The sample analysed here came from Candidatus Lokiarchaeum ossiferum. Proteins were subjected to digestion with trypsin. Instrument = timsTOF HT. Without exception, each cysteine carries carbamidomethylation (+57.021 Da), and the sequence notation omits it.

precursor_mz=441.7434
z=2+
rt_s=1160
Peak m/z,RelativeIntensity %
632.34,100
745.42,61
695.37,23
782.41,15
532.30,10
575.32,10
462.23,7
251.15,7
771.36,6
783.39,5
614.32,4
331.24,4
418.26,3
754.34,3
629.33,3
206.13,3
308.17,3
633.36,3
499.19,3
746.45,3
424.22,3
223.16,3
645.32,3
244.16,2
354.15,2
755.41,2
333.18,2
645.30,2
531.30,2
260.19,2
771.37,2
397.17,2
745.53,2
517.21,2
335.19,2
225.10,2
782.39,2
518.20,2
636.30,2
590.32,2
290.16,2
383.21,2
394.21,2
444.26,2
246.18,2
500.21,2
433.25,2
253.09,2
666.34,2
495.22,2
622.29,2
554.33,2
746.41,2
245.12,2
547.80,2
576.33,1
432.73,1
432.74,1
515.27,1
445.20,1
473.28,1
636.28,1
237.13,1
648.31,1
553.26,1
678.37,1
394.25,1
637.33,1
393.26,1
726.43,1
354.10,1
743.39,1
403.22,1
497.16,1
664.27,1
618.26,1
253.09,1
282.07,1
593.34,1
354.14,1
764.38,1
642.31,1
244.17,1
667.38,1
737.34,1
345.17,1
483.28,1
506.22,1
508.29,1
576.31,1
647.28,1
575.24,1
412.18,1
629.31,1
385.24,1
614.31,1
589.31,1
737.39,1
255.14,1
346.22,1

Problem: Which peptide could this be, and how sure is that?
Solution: HLGIEASR [high]

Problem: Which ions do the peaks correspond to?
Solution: 223.16: a(2), 251.15: b(2), 290.16: b(3)-H2O, 308.17: b(3), 333.18: y(3), 432.74: precursor-H2O++, 445.20: y(4)-NH3, 462.23: y(4), 575.32: y(5), 614.32: y(6)-H2O, 632.34: y(6), 745.42: y(7)

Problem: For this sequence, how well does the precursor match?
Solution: Calculated m/z: 441.7432; error: +0.4 ppm.

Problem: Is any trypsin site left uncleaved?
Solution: Count: 0.